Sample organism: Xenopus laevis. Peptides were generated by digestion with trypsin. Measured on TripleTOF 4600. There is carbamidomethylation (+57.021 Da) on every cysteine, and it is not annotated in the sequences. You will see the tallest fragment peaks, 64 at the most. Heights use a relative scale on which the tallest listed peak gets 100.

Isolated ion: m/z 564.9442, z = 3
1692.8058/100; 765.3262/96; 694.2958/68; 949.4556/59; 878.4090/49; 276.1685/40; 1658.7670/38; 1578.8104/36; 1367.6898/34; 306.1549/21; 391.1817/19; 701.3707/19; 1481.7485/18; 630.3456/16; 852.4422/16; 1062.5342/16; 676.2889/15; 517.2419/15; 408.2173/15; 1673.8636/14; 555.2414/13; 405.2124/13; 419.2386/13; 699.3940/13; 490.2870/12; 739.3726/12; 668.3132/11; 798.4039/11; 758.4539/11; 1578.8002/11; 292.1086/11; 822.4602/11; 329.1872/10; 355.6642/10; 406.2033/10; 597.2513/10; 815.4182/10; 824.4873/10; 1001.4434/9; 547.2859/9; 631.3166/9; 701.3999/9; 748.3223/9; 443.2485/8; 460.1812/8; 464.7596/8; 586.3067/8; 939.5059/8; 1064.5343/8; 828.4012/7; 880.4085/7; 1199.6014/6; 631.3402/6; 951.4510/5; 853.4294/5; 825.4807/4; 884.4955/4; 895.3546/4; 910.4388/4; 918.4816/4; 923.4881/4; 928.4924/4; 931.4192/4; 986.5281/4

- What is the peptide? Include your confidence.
  1) NPNPAHLAIAECETR | high, 99%

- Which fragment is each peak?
  y2: 276.1685
y3: 405.2124
b8(2+): 408.2173
b9(2+): 464.7596
internal PNPAHL: 630.3456
y5-H2O: 676.2889
y5: 694.2958
y6: 765.3262
b8-NH3: 798.4039
b8: 815.4182
y7: 878.4090
b9: 928.4924
y8-H2O: 931.4192
y8: 949.4556
y9: 1062.5342
y10: 1199.6014
y12: 1367.6898
y13: 1481.7485
y14: 1578.8002

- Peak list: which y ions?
  y2, y3, y5, y6, y7, y8, y9, y10, y12, y13 and y14.

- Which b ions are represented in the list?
  b8 and b9.

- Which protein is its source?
  NAD-dependent protein deacylase sirtuin-5A, mitochondrial (sirt5-a, Q5HZN8), residues 112 to 126 (other genes whose proteins hold it: 1).